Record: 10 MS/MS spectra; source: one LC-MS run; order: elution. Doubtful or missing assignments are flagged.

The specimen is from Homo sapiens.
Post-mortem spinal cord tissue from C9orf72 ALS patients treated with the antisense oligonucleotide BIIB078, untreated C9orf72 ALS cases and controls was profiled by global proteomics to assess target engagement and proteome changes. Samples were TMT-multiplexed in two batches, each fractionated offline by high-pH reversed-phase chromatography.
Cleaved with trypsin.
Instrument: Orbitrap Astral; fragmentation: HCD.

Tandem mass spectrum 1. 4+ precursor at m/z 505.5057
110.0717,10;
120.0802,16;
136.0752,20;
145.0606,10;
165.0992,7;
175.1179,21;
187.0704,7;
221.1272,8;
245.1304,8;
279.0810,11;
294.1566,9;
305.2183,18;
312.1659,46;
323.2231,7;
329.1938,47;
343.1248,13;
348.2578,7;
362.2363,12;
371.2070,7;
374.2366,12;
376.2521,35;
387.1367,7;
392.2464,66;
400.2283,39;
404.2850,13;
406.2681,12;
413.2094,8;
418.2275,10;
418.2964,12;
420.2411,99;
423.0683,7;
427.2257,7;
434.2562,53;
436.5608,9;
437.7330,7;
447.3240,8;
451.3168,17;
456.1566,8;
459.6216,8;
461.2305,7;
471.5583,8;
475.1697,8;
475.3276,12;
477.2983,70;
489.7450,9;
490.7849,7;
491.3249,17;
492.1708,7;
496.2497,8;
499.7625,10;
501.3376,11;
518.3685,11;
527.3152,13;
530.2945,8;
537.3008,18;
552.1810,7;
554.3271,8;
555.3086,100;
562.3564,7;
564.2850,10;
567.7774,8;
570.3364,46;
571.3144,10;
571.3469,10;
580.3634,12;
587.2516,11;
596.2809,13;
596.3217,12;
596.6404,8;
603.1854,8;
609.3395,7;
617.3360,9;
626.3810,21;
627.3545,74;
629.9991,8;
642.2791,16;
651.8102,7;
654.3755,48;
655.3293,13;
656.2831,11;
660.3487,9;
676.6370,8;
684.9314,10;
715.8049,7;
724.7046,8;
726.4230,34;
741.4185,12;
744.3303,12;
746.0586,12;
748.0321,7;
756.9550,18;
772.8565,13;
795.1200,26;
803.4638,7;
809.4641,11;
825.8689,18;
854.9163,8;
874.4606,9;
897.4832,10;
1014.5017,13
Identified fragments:
* 175.1179 = y1 +R
* 329.1938 = y3 +PG
* 165.0992 = y3^2+
* 400.2283 = y4 +A
* 570.3364 = y6 +GL
* 627.3545 = y7 +G
* 726.4230 = y8 +V
* 392.2464 = b1 +(+304.21)-S
* 555.3086 = b2 +Y
* 654.3755 = b3 +V
* 1014.5017 = b7
* 312.1659 = y3-17
* 809.4641 = y9-64
* 537.3008 = b2-18
* 527.3152 = a2
* 626.3810 = a3
* 136.0752 = imm(Y)
Putative peptide: (+304.21)-SYVSSGEMM(+15.99)VGGLAPGR isolated at M+1
Estimated probability: 0.50
Runners-up: (+304.21)-SYVSSGEM(+15.99)MVGGLAPGR isolated at M+1 - 0.45
The peaks do not settle the modification site.

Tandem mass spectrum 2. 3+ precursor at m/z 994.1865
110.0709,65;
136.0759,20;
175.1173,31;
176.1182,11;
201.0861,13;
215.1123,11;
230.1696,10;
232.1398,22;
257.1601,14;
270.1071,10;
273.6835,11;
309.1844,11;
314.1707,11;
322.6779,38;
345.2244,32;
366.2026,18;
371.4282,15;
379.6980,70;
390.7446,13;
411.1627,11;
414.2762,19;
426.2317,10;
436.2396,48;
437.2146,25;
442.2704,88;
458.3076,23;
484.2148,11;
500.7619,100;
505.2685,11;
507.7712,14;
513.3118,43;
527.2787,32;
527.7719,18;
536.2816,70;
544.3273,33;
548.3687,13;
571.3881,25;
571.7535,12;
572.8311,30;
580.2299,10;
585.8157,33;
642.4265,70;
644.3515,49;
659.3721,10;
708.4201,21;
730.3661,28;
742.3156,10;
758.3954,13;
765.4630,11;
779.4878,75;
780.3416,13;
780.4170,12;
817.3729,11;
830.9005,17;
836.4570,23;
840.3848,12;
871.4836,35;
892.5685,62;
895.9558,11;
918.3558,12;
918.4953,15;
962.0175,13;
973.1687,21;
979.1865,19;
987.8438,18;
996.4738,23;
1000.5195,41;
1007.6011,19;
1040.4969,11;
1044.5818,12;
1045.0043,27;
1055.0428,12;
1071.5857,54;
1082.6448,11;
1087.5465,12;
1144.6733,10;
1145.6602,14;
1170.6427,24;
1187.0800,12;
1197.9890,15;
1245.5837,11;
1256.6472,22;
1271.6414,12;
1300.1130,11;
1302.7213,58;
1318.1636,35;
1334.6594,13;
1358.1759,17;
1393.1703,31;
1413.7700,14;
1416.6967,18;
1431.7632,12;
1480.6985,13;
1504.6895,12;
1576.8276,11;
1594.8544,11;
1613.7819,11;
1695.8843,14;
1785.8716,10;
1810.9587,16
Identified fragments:
* 175.1173 = y1 +R
* 232.1398 = y2 +G
* 345.2244 = y3 +L
* 458.3076 = y4 +I
* 571.3881 = y5 +L
* 642.4265 = y6 +A
* 779.4878 = y7 +H
* 892.5685 = y8 +I
* 1007.6011 = y9 +D
* 1144.6733 = y10 +H
* 572.8311 = y10^2+
* 1302.7213 = y12 +GT
* 1431.7632 = y13 +E
* 1594.8544 = y14 +Y
* 1695.8843 = y15 +T
* 1055.0428 = y19^2+
* 442.2704 = b1 +(+304.21)-H
* 513.3118 = b2 +A
* 257.1601 = b2^2+
* 644.3515 = b3 +M
* 322.6779 = b3^2+
* 758.3954 = b4 +N
* 379.6980 = b4^2+
* 871.4836 = b5 +L
* 436.2396 = b5^2+
* 1000.5195 = b6 +E
* 500.7619 = b6^2+
* 536.2816 = b7^2+ +A
* 1170.6427 = b8 +V
* 585.8157 = b8^2+
* 1318.1636 = b21^2+
* 215.1123 = y2-17
* 1413.7700 = y13-18
* 1576.8276 = y14-18
* 527.2787 = b7-18^2+
* 527.7719 = b7-17^2+
* 830.9005 = b12-17^2+
* 414.2762 = a1
* 987.8438 = precursor-18^3+
* 201.0861 = internal EA
* 314.1707 = internal LEA
* 411.1627 = internal GTHD
* 437.2146 = internal DIHA
* 110.0709 = imm(H)
* 136.0759 = imm(Y)
Putative peptide: (+304.21)-HAMNLEAVNTYEGTHDIHALILGR isolated at M+1
Estimated probability: 0.99
Runners-up: none found
Modified residues: a TMTpro tag on the N-terminus
Order taken from the database: G13-T14

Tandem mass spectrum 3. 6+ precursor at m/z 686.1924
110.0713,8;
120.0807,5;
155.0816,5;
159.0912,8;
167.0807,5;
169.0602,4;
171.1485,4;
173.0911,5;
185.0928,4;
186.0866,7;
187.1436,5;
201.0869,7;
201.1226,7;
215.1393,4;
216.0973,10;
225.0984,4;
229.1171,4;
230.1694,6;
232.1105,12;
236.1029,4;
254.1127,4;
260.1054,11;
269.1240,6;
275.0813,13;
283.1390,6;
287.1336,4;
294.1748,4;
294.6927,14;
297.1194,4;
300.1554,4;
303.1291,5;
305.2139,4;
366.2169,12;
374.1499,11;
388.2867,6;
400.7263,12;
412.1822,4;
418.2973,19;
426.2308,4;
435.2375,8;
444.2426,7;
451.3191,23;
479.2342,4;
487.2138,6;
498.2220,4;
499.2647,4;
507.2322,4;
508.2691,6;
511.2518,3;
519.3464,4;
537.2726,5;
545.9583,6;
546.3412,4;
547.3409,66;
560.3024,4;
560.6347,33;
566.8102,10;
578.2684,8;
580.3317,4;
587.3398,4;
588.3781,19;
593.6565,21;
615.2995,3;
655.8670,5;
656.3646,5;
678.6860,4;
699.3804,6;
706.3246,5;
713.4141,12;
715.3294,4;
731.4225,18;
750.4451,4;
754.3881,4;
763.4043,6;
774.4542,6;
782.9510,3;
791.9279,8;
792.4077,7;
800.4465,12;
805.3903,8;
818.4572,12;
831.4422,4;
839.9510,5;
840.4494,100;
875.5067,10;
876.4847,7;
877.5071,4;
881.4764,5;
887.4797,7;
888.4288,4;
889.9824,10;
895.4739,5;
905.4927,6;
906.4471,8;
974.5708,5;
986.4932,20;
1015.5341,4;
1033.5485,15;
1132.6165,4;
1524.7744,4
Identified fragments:
* 451.3191 = y1 +K(+304.21)
* 588.3781 = y2 +H
* 294.6927 = y2^2+
* 774.4542 = y3 +W
* 875.5067 = y4 +T
* 974.5708 = y5 +V
* 587.3398 = y7^2+ +AQ
* 655.8670 = y8^2+ +H
* 699.3804 = y9^2+ +S
* 791.9279 = y11^2+ +GQ
* 840.4494 = y12^2+ +P
* 560.6347 = y12^3+
* 889.9824 = y13^2+ +V
* 593.6565 = y13^3+
* 418.2973 = b1 +(+304.21)-I
* 547.3409 = b2 +E
* 731.4225 = b4 +PS
* 818.4572 = b5 +S
* 905.4927 = b6 +S
* 1033.5485 = b7 +Q
* 1132.6165 = b8 +V
* 831.4422 = y12-18^2+
* 881.4764 = y13-17^2+
* 713.4141 = b4-18
* 800.4465 = b5-18
* 887.4797 = b6-18
* 1015.5341 = b7-18
* 519.3464 = a2
* 155.0816 = internal PG
* 167.0807 = internal PS-18
* 173.0911 = internal AE-28
* 185.0928 = internal PS
* 186.0866 = internal GQ
* 187.1436 = internal TL-28
* 201.0869 = internal AE
* 201.1226 = internal VT
* 215.1393 = internal TL
* 216.0973 = internal SQ
* 225.0984 = internal SH
* 229.1171 = internal LD
* 232.1105 = internal C(+57.02)V-28
* 260.1054 = internal C(+57.02)V
* 269.1240 = internal GQT-18
* 275.0813 = internal NC(+57.02)
* 283.1390 = internal PGQ
* 287.1336 = internal GQT
* 300.1554 = internal VAE
* 303.1291 = internal SSQ
* 374.1499 = internal NC(+57.02)V
* 487.2138 = internal PSSSQ
* 507.2322 = internal PGQSH
* 578.2684 = internal PGQSHA
* 110.0713 = imm(H)
* 159.0912 = imm(W)
* 305.2139 = tag ion
* 656.3646 = y8^2+ iso1
Putative peptide: (+304.21)-IEPSSSQVAEGQTLDLNC(+57.02)VVPGQSHAQVTWHK(+304.21) isolated at M+1
Estimated probability: 0.98
Runners-up: none found
Modified residues: a TMTpro tag on the N-terminus, carbamidomethylation on C18 and a TMTpro tag on K32
Order taken from the database: P3-S4, A9-V19, G22-Q23, A26-Q27

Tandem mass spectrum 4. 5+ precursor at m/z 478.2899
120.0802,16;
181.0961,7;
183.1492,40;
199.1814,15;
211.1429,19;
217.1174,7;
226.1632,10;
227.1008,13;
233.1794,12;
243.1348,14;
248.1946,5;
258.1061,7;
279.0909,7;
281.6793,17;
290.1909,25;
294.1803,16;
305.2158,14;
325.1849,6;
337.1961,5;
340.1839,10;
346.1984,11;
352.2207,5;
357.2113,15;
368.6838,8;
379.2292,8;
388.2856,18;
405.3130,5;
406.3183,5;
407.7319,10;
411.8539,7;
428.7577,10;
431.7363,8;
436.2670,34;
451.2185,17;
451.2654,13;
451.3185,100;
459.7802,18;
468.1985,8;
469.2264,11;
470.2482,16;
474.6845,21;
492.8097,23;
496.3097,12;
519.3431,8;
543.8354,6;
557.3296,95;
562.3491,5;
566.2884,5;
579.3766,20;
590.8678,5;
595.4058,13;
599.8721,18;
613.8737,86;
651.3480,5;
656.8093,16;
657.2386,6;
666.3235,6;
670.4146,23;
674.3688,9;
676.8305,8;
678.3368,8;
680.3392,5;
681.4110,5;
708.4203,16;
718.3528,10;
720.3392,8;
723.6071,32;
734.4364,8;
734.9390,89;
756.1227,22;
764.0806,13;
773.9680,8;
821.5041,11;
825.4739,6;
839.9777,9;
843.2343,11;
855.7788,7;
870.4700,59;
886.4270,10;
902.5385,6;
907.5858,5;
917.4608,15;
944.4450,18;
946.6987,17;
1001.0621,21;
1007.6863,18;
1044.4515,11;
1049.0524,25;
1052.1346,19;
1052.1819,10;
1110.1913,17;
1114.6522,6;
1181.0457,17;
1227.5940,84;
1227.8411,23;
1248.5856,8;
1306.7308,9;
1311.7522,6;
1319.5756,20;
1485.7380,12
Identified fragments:
* 451.3185 = y1 +K(+304.21)
* 226.1632 = y1^2+
* 579.3766 = y2 +Q
* 290.1909 = y2^2+
* 708.4203 = y3 +E
* 821.5041 = y4 +I
* 459.7802 = y5^2+ +P
* 352.2207 = b3^2+ +(+304.21)-EIR
* 436.2670 = b5^2+ +PA
* 492.8097 = b6^2+ +L
* 557.3296 = b7^2+ +E
* 613.8737 = b8^2+ +L
* 670.4146 = b9^2+ +L
* 734.9390 = b10^2+ +E
* 562.3491 = y2-17
* 281.6793 = y2-17^2+
* 346.1984 = y3-17^2+
* 451.2654 = y5-17^2+
* 519.3431 = a2
* 474.6845 = precursor-17^5+
* 340.1839 = internal LEP
* 469.2264 = internal EPIE
* 305.2158 = tag ion
Putative peptide: (+304.21)-EIRPALELLEPIEQK(+304.21) isolated at M+1
Estimated probability: 0.99
Runners-up: none found
Modified residues: a TMTpro tag on the N-terminus and a TMTpro tag on K15
Order taken from the database: E1-R3, P4-A5

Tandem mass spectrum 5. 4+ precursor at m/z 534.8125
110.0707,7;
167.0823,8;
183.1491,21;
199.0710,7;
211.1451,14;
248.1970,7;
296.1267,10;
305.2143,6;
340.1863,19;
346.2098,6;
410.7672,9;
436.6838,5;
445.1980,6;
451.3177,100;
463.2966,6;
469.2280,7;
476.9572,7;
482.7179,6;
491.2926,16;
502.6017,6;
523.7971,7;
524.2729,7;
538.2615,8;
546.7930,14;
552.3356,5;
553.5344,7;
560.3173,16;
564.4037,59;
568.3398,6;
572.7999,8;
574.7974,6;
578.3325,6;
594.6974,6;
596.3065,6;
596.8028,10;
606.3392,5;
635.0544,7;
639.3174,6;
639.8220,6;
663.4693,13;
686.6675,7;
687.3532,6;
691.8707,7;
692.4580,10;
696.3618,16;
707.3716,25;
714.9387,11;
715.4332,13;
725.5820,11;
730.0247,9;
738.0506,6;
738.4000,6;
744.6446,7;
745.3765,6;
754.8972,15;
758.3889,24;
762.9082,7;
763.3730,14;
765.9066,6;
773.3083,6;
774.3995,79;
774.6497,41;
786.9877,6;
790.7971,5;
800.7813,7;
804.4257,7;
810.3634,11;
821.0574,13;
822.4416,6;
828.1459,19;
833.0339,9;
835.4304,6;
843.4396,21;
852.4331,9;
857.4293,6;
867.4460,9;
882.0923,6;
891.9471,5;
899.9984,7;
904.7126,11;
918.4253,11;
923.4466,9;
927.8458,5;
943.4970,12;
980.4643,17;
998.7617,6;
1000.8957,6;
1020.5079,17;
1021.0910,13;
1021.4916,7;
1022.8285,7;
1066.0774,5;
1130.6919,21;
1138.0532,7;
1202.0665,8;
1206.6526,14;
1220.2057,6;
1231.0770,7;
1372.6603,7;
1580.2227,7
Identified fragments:
* 451.3177 = y1 +K(+304.21)
* 564.4037 = y2 +I
* 663.4693 = y3 +V
* 714.9387 = y10^2+
* 491.2926 = b1 +(+304.21)-W
* 578.3325 = b2 +S
* 707.3716 = b3 +E
* 804.4257 = b4 +P
* 1020.5079 = b6 +SE
* 560.3173 = b2-18
* 463.2966 = a1
* 340.1863 = internal EPL
* 469.2280 = internal EPLE
* 524.2729 = internal PSEPL
* 305.2143 = tag ion
Putative peptide: (+304.21)-WSEPSEPLELVIK(+304.21) isolated at M+1
Estimated probability: 0.99
Runners-up: none found
Modified residues: a TMTpro tag on the N-terminus and a TMTpro tag on K13
Order taken from the database: S5-E6, P7-L10

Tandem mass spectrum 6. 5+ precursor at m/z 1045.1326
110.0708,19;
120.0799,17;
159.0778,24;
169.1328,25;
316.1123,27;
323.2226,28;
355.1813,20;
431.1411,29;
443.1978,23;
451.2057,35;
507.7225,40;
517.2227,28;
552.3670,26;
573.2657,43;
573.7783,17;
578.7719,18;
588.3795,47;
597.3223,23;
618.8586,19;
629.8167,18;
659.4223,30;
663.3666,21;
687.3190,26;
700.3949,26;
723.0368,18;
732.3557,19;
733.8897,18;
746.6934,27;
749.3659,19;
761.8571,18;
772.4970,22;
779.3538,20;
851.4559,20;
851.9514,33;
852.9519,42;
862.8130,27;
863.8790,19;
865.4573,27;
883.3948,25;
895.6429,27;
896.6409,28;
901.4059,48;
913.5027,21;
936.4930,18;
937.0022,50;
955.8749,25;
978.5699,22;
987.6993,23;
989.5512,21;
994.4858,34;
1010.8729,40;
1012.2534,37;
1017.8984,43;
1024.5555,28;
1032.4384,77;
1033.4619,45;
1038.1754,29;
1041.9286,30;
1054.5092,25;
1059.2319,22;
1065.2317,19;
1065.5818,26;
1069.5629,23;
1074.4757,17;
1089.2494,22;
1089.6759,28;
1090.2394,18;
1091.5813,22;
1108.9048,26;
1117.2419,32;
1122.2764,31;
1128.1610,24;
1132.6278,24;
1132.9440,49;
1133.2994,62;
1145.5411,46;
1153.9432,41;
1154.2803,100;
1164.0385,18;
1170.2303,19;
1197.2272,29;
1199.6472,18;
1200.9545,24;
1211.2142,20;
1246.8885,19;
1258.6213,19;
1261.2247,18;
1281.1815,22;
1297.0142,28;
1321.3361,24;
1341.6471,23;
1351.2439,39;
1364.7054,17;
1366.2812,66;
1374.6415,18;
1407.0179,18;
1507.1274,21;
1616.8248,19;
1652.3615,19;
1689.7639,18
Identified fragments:
* 588.3795 = y2 +HK(+304.21)
* 659.4223 = y3 +A
* 772.4970 = y4 +L
* 1089.6759 = y7 +GFI
* 618.8586 = y8^2+ +M(+15.99)
* 913.5027 = y14^2+
* 1153.9432 = y26^3+
* 901.4059 = b5
* 1032.4384 = b6 +M
* 1145.5411 = b7 +I
* 1258.6213 = b8 +I
* 883.3948 = b5-18
* 110.0708 = imm(H)
* 120.0799 = imm(F)
* 1154.2803 = y26^3+ iso1
Putative peptide: (+304.21)-DYC(+57.02)GTMIIDGEEAPVAYTLDDTK(+304.21)PEGNYAAIM(+15.99)GFILAHK(+304.21) isolated at M+3
Estimated probability: 0.90
Runners-up: none found
Modified residues: a TMTpro tag on the N-terminus, carbamidomethylation on C3, a TMTpro tag on K23, oxidation on M32 and a TMTpro tag on K39
Order taken from the database: D1-T5, D9-A13, P14-E25, G26-I31, G33-I35, H38-K39

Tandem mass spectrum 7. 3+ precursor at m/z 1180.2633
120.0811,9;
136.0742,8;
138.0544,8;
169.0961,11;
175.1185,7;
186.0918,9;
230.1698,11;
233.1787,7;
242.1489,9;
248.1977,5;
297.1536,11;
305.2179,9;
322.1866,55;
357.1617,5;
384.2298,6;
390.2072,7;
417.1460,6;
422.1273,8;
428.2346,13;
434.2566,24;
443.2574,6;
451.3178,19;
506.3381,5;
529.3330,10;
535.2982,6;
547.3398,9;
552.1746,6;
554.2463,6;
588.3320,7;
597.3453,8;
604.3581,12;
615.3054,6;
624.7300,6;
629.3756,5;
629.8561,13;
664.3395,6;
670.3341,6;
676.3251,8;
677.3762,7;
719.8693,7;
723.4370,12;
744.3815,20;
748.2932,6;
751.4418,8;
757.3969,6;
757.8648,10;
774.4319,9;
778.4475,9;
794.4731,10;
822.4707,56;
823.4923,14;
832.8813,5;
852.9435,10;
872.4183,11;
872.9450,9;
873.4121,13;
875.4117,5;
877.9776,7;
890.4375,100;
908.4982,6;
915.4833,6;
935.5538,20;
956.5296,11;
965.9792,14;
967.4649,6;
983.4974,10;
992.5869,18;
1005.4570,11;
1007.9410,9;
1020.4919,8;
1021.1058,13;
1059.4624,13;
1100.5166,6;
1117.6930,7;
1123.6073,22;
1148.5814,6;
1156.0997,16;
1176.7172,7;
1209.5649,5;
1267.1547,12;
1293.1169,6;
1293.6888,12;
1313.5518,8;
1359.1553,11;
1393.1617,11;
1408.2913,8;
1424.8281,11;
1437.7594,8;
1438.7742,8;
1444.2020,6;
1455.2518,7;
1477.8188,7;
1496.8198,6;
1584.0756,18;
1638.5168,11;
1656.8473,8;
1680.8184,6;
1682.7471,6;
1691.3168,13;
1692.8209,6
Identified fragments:
* 175.1185 = y1 +R
* 322.1866 = y2 +F
* 664.3395 = y5 +VQD
* 890.4375 = y7 +PE
* 1005.4570 = y8 +D
* 1437.7594 = y9 +K(+304.21)
* 434.2566 = b1 +(+304.21)-E
* 547.3398 = b2 +I
* 604.3581 = b3 +G
* 751.4418 = b4 +F
* 822.4707 = b5 +A
* 935.5538 = b6 +I
* 992.5869 = b7 +G
* 1123.6073 = b8 +M
* 1267.1547 = b17^2+
* 872.4183 = y7-18
* 873.4121 = y7-17
* 1293.1169 = y19-18^2+
* 529.3330 = b2-18
* 723.4370 = a4
* 794.4731 = a5
* 242.1489 = internal AIG
* 552.1746 = internal C(+57.02)EFD
* 748.2932 = internal PVC(+57.02)EFD
* 774.4319 = internal K(+304.21)DPE
* 778.4475 = internal DMVK(+304.21)
* 120.0811 = imm(F)
* 1438.7742 = y9 iso1
Putative peptide: (+304.21)-EIGFAIGMPVC(+57.02)EFDMVK(+304.21)DPEVQDFR isolated at M+1
Estimated probability: 0.99
Runners-up: none found
Modified residues: a TMTpro tag on the N-terminus, carbamidomethylation on C11 and a TMTpro tag on K17
Order taken from the database: P9-V16, P19-E20, V21-D23

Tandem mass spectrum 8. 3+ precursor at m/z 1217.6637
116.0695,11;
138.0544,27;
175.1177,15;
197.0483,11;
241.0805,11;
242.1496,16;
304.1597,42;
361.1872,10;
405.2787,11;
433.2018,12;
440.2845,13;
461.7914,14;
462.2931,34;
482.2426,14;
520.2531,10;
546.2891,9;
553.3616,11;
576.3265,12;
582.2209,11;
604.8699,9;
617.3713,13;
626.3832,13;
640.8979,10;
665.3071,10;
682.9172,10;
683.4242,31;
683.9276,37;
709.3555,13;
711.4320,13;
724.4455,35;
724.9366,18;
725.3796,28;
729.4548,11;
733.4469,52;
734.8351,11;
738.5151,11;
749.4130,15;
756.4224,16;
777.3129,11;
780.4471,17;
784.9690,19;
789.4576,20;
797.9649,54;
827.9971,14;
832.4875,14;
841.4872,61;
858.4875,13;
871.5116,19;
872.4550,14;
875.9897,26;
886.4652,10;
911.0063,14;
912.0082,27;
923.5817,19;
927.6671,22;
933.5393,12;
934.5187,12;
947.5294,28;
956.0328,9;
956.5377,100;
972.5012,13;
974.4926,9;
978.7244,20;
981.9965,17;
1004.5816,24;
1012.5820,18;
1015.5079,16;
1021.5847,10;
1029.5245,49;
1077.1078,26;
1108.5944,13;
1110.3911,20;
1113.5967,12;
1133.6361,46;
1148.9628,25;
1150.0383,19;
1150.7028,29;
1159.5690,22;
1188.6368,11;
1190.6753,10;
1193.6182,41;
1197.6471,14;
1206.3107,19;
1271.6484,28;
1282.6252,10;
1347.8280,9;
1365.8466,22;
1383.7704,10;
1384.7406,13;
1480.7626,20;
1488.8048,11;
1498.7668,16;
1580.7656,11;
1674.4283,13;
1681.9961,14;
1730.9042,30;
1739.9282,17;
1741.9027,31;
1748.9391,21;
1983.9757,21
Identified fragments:
* 175.1177 = y1 +R
* 304.1597 = y2 +E
* 433.2018 = y3 +E
* 546.2891 = y4 +L
* 756.4224 = y6 +PI
* 972.5012 = y8 +SE
* 1029.5245 = y9 +G
* 1271.6484 = y11 +IE
* 1384.7406 = y12 +L
* 1498.7668 = y13 +N
* 1739.9282 = y15 +LQ
* 923.5817 = b3 +(+304.21)-K(+304.21)AD
* 462.2931 = b3^2+
* 1150.7028 = b5 +LN
* 626.3832 = b6^2+ +T
* 682.9172 = b7^2+ +I
* 733.4469 = b8^2+ +T
* 797.9649 = b9^2+ +E
* 841.4872 = b10^2+ +S
* 956.0328 = b13^2+ +SAA
* 1012.5820 = b14^2+ +L
* 1133.6361 = b16^2+ +QN
* 1480.7626 = y13-18
* 617.3713 = b6-18^2+
* 1347.8280 = b7-17
* 724.4455 = b8-18^2+
* 724.9366 = b8-17^2+
* 789.4576 = b9-17^2+
* 832.4875 = b10-18^2+
* 875.9897 = b11-18^2+
* 912.0082 = b12-17^2+
* 947.5294 = b13-17^2+
* 683.4242 = b7^2+ iso1
* 683.9276 = b7^2+ iso2
* 956.5377 = b13^2+ iso1
Putative peptide: (+304.21)-K(+304.21)ADLNTITESSAALQNLIEGSEPILEER isolated at M+1
Estimated probability: 0.99
Runners-up: none found
Modified residues: a TMTpro tag on the N-terminus and a TMTpro tag on K1
Order taken from the database: K1-D3, L4-N5, S11-A13, I18-E19, S21-E22, P23-I24

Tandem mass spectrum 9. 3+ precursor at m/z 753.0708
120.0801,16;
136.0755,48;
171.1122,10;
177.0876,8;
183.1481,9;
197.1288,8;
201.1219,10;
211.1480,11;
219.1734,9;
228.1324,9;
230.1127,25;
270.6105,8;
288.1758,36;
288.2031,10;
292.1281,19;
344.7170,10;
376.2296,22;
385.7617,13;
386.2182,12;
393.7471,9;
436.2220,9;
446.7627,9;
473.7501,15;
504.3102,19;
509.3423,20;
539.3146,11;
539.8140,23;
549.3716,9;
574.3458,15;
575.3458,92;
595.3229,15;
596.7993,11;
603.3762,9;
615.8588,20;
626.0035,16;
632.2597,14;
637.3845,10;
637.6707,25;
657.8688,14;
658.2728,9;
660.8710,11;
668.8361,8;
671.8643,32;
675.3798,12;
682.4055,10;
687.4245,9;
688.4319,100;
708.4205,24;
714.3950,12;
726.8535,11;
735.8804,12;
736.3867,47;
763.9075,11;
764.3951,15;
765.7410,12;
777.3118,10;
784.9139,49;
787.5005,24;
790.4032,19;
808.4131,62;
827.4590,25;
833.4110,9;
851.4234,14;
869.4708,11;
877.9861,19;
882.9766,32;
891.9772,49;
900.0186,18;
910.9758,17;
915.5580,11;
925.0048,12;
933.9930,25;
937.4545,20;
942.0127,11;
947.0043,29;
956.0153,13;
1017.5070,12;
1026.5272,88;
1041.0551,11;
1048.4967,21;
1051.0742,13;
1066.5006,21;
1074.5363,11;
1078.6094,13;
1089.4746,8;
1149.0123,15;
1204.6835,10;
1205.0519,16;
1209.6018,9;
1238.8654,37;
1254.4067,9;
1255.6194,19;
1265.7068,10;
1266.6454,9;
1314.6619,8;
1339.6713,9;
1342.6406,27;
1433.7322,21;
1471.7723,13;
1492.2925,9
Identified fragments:
* 177.0876 = y2 +AS
* 937.4545 = y9
* 1066.5006 = y10 +E
* 1342.6406 = y12 +YL
* 504.3102 = b2 +(+304.21)-AQ
* 575.3458 = b3 +A
* 688.4319 = b4 +L
* 787.5005 = b5 +V
* 915.5580 = b6 +Q
* 1078.6094 = b7 +Y
* 1471.7723 = b10 +LEE(+21.98)
* 230.1127 = y3-18
* 1048.4967 = y10-18
* 539.3146 = internal PLTQV
* 136.0755 = imm(Y)
Putative peptide: (+304.21)-AQALVQYLEEPLTQVAAS and a sodium ion in place of a proton (+21.982 Da), position not fixed by the fragments
Estimated probability: 0.90
Runners-up: none found

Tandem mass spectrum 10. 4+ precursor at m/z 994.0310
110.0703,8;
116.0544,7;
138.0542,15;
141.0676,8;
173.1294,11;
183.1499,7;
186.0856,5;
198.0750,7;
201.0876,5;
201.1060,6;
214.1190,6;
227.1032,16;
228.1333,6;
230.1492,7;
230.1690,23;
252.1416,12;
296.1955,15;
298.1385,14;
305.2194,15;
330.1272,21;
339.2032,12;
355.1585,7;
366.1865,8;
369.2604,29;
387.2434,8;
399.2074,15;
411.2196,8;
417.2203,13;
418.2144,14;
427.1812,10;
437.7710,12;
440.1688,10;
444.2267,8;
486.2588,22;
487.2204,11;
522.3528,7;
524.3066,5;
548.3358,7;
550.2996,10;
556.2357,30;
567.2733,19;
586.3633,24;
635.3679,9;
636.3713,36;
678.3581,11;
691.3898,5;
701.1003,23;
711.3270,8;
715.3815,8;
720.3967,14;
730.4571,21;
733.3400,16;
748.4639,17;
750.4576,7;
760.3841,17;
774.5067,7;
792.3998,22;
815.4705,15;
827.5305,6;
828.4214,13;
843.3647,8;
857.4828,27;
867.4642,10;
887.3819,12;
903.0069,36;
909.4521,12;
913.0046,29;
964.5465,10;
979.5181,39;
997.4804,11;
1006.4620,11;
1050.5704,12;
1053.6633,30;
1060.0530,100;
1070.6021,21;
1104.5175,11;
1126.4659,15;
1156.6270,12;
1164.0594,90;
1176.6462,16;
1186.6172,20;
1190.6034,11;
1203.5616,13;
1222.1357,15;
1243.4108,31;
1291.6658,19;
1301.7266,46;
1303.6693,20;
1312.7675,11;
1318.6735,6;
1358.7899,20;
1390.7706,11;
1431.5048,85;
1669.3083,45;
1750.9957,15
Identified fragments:
* 417.2203 = y3 +QNR
* 792.3998 = y6 +FLD
* 548.3358 = b3 +(+304.21)-ATA
* 635.3679 = b4 +S
* 1303.6693 = b10
* 399.2074 = y3-18
* 1156.6270 = b9-18
* 636.3713 = b4 iso1
Putative peptide: (+304.21)-ATASLPEAEELIAPGTPIQFDIVLPATEFLDQNR isolated at M+2
Estimated probability: 0.60
Runners-up: something else - 0.40